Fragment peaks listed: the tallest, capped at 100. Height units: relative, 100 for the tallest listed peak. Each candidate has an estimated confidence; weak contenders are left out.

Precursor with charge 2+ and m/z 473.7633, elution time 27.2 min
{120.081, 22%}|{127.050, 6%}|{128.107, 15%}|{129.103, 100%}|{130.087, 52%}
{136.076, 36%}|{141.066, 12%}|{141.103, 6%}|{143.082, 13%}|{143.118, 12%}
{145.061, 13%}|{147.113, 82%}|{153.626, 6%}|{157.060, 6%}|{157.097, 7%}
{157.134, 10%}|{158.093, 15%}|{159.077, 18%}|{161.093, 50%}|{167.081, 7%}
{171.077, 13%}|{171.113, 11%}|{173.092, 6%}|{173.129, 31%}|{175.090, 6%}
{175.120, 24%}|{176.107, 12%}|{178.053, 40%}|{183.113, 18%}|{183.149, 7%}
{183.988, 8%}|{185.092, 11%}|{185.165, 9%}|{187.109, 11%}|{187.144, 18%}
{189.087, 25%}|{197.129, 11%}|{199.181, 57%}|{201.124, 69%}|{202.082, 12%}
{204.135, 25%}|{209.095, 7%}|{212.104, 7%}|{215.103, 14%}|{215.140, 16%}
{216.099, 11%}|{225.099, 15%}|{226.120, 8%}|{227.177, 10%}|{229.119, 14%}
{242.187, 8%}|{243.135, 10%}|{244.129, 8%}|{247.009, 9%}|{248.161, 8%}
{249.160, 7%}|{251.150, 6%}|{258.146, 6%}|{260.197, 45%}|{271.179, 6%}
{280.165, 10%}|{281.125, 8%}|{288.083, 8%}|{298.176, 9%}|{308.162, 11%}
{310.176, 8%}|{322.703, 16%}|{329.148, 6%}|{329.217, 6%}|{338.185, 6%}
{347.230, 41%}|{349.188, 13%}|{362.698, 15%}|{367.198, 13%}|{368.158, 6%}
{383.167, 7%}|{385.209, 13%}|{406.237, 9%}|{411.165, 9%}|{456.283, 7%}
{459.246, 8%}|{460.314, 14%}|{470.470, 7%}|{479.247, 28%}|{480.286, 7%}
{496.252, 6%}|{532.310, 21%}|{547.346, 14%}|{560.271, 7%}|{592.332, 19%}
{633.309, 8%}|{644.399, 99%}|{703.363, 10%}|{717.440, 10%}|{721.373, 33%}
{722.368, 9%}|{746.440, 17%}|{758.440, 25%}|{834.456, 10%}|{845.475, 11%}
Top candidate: TSNPSISLK
ID confidence: near certain
Theoretical neutral mass: 945.5131 Da
Intensity explained: 37%
Cleavages seen: 8 of 8
Observed mass: 945.512 Da
Ion assignments: {"y1": 147.113, "y2": 260.197, "y3": 347.230, "y4": 460.314, "y5": 547.346, "y6": 644.399, "y6++": 322.703, "y7": 758.440, "y8": 845.475, "b2": 189.087, "y1-H2O": 129.103, "y1-NH3": 130.087, "y2-H2O": 242.187, "y3-H2O": 329.217, "b2-H2O": 171.077, "a2": 161.093, "PSI-H2O internal": 280.165, "PSI internal": 298.176, "PSIS internal": 385.209}

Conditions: Conditions of this sample: organism: Clostridium kluyveri-dominated enrichment culture; material: cell pellet; medium: mineral medium. The protease here was trypsin. Acquisition: HCD on Q Exactive.